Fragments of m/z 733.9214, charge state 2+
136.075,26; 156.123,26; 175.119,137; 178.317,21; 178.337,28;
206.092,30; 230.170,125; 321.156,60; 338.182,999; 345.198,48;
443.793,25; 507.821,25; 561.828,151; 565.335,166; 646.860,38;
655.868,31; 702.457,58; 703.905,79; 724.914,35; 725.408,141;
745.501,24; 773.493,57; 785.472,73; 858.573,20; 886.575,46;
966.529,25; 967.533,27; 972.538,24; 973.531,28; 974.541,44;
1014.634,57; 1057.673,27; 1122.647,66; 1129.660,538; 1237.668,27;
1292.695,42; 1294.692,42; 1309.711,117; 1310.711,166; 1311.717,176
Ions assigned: 175.119 is y1, 338.182 is y2, 1122.647 is y7, 561.828 is y7^2+, 345.198 is b1, 702.457 is b2, 773.493 is b3, 886.575 is b4, 443.793 is b4^2+, 1014.634 is b5, 507.821 is b5^2+, 1129.660 is b6, 565.335 is b6^2+, 646.860 is b7^2+, 321.156 is y2-NH3, 745.501 is a3, 724.914 is p-H2O^2+, 725.408 is p-NH3^2+, 136.075 is immonium Y, 230.170 is cleaved tag
Best hit: [+229.1629]-DK[+229.1629]ALQDYR - secure
Elemental formula: C59[13C]8H109N15[15N]2O19 | Theoretical neutral mass: 1465.8295 Da | Bond coverage: 7 of 7 | From protein: 26S proteasome regulatory subunit 10B (PSMC6, P62333) | Protein's organism: Homo sapiens | Measured neutral mass: 1465.828 Da

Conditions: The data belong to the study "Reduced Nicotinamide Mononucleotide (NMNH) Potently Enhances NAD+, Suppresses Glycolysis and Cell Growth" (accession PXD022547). The origin of the sample is Homo sapiens. Experimental condition: material: cultured cells. The proteins were cleaved with trypsin. Acquisition: HCD on Orbitrap Fusion Lumos.